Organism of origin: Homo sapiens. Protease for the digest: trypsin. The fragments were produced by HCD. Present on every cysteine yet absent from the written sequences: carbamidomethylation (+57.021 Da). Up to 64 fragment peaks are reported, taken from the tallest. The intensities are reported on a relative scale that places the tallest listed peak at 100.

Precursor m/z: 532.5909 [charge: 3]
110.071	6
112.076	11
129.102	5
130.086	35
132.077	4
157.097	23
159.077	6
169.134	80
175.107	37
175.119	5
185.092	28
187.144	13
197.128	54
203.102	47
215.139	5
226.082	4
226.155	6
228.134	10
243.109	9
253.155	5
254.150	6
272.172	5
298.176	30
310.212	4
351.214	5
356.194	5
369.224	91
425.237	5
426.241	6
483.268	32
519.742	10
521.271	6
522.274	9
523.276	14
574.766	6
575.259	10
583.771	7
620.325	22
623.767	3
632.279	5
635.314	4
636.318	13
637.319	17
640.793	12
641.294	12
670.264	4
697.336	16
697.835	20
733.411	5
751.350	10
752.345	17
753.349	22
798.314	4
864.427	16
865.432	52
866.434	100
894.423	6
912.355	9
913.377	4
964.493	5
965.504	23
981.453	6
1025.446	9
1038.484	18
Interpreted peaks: y1 +R = 175.119, y2 +P = 272.172, y3 +P = 369.224, y4 +N = 483.268, y5 +H = 620.325, y6 +L = 733.411, y10^2 = 583.771, y11^2 +N = 640.793, y12^2 +L = 697.336, b2 +TT = 203.102, y3-H2O = 351.214, y10-H2O^2 = 574.766, y10-NH3^2 = 575.259, y11-NH3^2 = 632.279, b2-H2O = 185.092, b3-H2O = 298.176, a2 = 175.107, imm(H) = 110.071, y11^2 13C = 641.294, y12^2 13C = 697.835
Potential peptides:
1. TTLNQ[Deamidated]GSCLHNPPR | medium, 65%
2. TTLNQGSCLHN[Deamidated]PPR | very low, 20%
3. TTLN[Deamidated]QGSCLHNPPR | very low, 10%
Localization is not certain.
Source protein: Disintegrin and metalloproteinase domain-containing protein 21 (ADAM21, Q9UKJ8)
Observed mass: 1594.751 Da